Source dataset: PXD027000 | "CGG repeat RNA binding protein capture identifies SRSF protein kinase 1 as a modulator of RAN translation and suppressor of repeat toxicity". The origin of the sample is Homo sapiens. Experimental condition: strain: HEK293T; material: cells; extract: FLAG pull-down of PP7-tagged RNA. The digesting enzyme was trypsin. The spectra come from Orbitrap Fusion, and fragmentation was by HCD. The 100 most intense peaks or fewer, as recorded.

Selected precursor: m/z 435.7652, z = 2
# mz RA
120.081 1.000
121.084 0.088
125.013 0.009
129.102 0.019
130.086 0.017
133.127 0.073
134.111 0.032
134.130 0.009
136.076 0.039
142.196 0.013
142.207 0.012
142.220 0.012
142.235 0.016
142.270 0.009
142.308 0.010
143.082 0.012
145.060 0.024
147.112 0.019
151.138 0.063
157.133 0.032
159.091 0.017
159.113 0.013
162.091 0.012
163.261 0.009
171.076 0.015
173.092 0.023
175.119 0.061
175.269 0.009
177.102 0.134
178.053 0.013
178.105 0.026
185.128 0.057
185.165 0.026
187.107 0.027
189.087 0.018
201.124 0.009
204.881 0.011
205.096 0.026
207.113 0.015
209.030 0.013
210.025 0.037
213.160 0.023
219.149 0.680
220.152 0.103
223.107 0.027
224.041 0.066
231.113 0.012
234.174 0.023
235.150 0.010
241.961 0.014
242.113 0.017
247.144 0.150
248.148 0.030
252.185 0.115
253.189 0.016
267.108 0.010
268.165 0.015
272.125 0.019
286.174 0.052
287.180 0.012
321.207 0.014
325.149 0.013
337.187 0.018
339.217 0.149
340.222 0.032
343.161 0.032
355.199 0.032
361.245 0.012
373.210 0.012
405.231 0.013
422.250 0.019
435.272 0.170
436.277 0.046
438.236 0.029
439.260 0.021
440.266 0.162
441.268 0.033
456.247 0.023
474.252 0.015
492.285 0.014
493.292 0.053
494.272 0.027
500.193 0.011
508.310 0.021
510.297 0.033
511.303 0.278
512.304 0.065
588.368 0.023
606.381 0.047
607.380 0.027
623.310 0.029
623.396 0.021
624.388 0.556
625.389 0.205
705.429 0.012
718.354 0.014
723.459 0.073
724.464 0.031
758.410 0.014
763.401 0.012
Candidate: FVIATSTK(+4), 99%
Precursor mass error: -0.2 ppm
Bond coverage: 7 of 7
Protein: Large ribosomal subunit protein eL6 (RPL6, Q02878)
Location: 193-200
Observed mass: 869.516 Da
Residues whose order the peaks leave open: none
Explained peaks:
* 151.138 = y_1
* 252.185 = y_2
* 339.217 = y_3
* 440.266 = y_4
* 511.303 = y_5
* 624.388 = y_6
* 723.459 = y_7
* 247.144 = b_2
* 133.127 = y_1-H2O
* 134.111 = y_1-NH3
* 234.174 = y_2-H2O
* 321.207 = y_3-H2O
* 422.250 = y_4-H2O
* 493.292 = y_5-H2O
* 494.272 = y_5-NH3
* 606.381 = y_6-H2O
* 219.149 = a_2
* 157.133 = int IA-CO
* 171.076 = int TS-H2O
* 173.092 = int AT
* 185.128 = int IA
* 185.165 = int VI-CO
* 189.087 = int TS
* 213.160 = int VI
* 268.165 = int IAT-H2O
* 286.174 = int IAT
* 373.210 = int IATS
* 120.081 = immonium F
* 121.084 = immonium F iso1
* 134.130 = y_1-H2O iso1
* 220.152 = a_2 iso1
* 248.148 = b_2 iso1
* 253.189 = y_2 iso1
* 287.180 = int IAT iso1
* 340.222 = y_3 iso1
* 441.268 = y_4 iso1
* 512.304 = y_5 iso1
* 607.380 = y_6-H2O iso1
* 625.389 = y_6 iso1
* 724.464 = y_7 iso1